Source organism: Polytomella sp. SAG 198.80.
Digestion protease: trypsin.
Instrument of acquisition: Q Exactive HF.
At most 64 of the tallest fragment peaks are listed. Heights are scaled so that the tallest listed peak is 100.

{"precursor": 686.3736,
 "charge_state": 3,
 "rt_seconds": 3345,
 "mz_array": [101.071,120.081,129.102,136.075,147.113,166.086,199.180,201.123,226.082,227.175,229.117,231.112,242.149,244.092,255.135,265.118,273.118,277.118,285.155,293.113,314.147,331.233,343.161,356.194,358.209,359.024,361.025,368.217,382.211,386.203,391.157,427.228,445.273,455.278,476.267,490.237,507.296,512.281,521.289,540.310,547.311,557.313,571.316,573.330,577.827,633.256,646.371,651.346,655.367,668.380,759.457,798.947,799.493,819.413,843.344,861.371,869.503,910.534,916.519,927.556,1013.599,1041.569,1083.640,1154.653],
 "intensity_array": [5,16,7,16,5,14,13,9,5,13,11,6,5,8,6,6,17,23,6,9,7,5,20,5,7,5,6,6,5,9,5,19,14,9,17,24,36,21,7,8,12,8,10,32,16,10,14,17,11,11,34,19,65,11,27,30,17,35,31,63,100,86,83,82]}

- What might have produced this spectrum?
  1. VENFDQQIGVQIIQNALK, 99%

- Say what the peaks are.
  1083.640 -> y10+, 799.493 -> y7+, 927.556 -> y8+, 910.534 -> y8-NH3+, 573.330 -> y5+, 861.371 -> b7+, 843.344 -> b7-H2O+, 490.237 -> b4+, 343.161 -> b3+, 427.228 -> QQIG internal, 120.081 -> imm F, 445.273 -> y4+, 229.117 -> b2+, 201.123 -> a2+, 129.102 -> y1-H2O+, 314.147 -> QNA internal, 285.155 -> GVQ internal, 147.113 -> y1+, 356.194 -> IQN internal, 331.233 -> y3+, 101.071 -> imm Q, 391.157 -> ENF internal